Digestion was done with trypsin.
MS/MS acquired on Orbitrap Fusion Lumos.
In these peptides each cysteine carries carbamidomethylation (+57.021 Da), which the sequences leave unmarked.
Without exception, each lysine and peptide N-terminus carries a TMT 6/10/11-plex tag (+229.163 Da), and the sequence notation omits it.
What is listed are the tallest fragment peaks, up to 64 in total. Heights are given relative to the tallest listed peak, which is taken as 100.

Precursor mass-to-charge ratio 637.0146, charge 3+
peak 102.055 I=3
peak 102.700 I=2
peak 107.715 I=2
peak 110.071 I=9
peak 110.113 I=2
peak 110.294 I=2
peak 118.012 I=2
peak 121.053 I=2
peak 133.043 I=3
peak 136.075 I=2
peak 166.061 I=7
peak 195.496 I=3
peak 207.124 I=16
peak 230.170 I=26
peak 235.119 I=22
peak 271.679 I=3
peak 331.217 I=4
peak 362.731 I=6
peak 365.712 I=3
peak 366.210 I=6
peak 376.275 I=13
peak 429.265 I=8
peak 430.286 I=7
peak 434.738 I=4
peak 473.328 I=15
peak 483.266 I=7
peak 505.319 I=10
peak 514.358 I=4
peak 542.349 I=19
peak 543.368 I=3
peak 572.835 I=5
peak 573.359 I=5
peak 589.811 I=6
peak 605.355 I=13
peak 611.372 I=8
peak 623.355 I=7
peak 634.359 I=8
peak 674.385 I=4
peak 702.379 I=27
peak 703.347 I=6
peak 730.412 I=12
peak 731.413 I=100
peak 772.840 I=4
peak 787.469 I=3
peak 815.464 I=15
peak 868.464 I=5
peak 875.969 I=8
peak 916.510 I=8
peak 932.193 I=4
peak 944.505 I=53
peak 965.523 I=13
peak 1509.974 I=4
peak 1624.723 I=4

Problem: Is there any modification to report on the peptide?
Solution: No.

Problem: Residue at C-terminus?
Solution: It is lysine (K).

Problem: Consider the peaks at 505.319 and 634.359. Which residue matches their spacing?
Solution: The gap amounts to 129.040; the matching residue is glutamate (E) at residue mass 129.043.

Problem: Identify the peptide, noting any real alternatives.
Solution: AAGICLEPHPEEK [near certain, 99%]

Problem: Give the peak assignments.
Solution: 102.055 E immonium; 110.071 H immonium; 133.043 C(cam) immonium; 207.124 internal PH-CO; 230.170 intact tag; 235.119 internal PH; 366.210 y4 2+; 376.275 y1; 429.265 b3; 434.738 y5 2+; 483.266 y6 2+; 505.319 y2; 514.358 a4; 542.349 b4; 589.811 b9 2+; 634.359 y3; 674.385 a5; 702.379 b5; 731.413 y4; 787.469 a6; 815.464 b6; 868.464 y5; 916.510 a7; 944.505 b7; 965.523 y6